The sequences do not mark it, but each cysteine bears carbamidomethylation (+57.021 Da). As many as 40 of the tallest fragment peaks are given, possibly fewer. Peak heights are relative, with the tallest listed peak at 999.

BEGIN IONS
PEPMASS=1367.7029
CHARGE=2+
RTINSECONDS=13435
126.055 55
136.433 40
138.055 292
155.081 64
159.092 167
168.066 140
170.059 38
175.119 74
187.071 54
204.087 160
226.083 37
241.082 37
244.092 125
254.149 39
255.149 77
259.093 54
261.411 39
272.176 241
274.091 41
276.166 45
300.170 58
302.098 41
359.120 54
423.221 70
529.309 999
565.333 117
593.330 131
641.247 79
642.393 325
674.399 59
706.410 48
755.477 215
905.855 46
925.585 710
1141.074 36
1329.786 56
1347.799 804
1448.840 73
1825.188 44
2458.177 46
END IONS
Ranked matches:
#1 WINEDGEEELATPPLDGIILPGVTR, 90%
Modified residues: none
Calculated monoisotopic mass: 2733.3861 Da
Precursor error: +1.9 ppm
Protein: Branched-chain-amino-acid aminotransferase, cytosolic (BCAT1, P54687)
Position in protein: 267-291
Protein's organism: Homo sapiens
Residues the ladder does not order: W1-I2, N3-A11, P13-D16, G17-I18, P21-V23
What each peak is: y1 +R = 175.119, y2 +T = 276.166, y5 +PGV = 529.309, y6 +L = 642.393, y7 +I = 755.477, y9 +GI = 925.585, y13 = 1347.799, y13 2+ = 674.399, y14 +T = 1448.840, b2 +WI = 300.170, y13-H2O = 1329.786, a2 = 272.176, internal-PG = 155.081, internal-GE = 187.071, internal-NE-H2O = 226.083, internal-EE-H2O = 241.082, internal-NE = 244.092, internal-PGV = 254.149, internal-EE = 259.093, internal-EDG = 302.098, internal-NED = 359.120, internal-PPLD = 423.221, internal-PPLDGI = 593.330, imm W = 159.092

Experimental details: The sample material stems from Homo sapiens. Sample details: strain: HUVEC (primary human umbilical vein endothelial cells); material: endothelial cells; extract: cytoplasmic protein fraction; treatment: untreated control; method: Q Exactive, data-dependent acquisition, label-free. Fragment ions were generated by HCD.